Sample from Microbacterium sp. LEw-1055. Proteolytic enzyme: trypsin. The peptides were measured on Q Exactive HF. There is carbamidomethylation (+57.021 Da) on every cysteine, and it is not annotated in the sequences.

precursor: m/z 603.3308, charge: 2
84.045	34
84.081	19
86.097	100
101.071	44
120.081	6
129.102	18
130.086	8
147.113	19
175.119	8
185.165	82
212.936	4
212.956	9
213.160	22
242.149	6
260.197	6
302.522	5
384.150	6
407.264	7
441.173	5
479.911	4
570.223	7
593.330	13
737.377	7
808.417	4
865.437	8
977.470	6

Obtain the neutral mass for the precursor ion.
Multiplying (m/z − 1.00728) by 2 gives a neutral mass of 1204.647 Da.

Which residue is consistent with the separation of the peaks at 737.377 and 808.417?
Difference 71.040, in line with alanine (A) (residue mass 71.037).

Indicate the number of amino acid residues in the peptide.
12 amino acid residues.

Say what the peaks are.
imm. L/I: 86.097
a2: 185.165
imm. Q: 101.071
imm. E-18: 84.045
b2: 213.160
y1: 147.113
imm. K-17: 84.081
y1-18: 129.102
y5: 593.330
y9: 865.437
y1-17: 130.086
y3: 407.264
y7: 737.377
y2: 260.197
int IQ: 242.149
imm. F: 120.081
y8: 808.417

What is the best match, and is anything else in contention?
VIQGAGSGEFLK - 99%

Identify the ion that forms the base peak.
m/z 86.097 is identified as imm. L/I, representing the immonium ion of leucine or isoleucine.

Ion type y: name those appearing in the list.
y1, y2, y3, y5, y7, y8 and y9.

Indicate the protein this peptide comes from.
Multifunctional oxoglutarate decarboxylase/oxoglutarate dehydrogenase thiamine pyrophosphate-binding subunit/dihydrolipoyllysine-residue succinyltransferase subunit (kgd, A0A2T7WZG9, Microbacterium testaceum), residues 338 to 349 (not unique: other genes encoding it, 4).